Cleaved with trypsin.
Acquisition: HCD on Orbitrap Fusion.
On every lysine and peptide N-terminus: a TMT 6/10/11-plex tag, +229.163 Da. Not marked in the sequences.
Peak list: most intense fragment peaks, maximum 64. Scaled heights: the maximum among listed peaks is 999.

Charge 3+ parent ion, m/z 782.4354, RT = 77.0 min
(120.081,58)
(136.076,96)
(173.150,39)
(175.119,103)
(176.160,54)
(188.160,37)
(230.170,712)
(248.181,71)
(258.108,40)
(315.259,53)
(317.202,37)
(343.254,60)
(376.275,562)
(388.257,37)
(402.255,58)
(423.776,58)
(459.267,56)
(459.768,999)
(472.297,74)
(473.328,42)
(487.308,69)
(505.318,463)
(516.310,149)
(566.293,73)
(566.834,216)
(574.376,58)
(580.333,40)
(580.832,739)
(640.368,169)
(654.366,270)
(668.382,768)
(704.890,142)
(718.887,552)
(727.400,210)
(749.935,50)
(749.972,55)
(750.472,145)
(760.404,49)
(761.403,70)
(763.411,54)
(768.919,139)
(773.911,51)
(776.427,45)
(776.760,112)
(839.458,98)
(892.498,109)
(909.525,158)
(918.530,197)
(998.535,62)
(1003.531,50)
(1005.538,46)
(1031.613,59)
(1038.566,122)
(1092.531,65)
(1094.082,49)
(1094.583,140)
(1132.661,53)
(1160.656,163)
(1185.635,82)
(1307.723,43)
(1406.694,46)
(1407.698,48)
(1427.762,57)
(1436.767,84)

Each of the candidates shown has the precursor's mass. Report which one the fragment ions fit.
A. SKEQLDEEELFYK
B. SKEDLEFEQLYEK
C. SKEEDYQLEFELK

B
In terms of matched b and y ions, the counts are 5 for A, 20 for B and 3 for C.

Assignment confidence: 99%
Explained peaks:
459.768: b4^2+
668.382: y3
580.832: b6^2+
230.170: cleaved tag
376.275: y1
718.887: b8^2+
505.318: y2
654.366: b7^2+
918.530: b4
1160.656: b6
909.525: y5
516.310: b5^2+
1038.566: y6
776.760: precursor-17^3+
892.498: y5-17
839.458: b10^2+
136.076: imm Y
1436.767: b8
1185.635: y7
487.308: y2-18
1031.613: b5
120.081: imm F
402.255: b3^2+
1427.762: y9
1132.661: a6
773.911: b9-18^2+
776.427: precursor-18^3+
1307.723: b7
258.108: internal-EQ
317.202: b1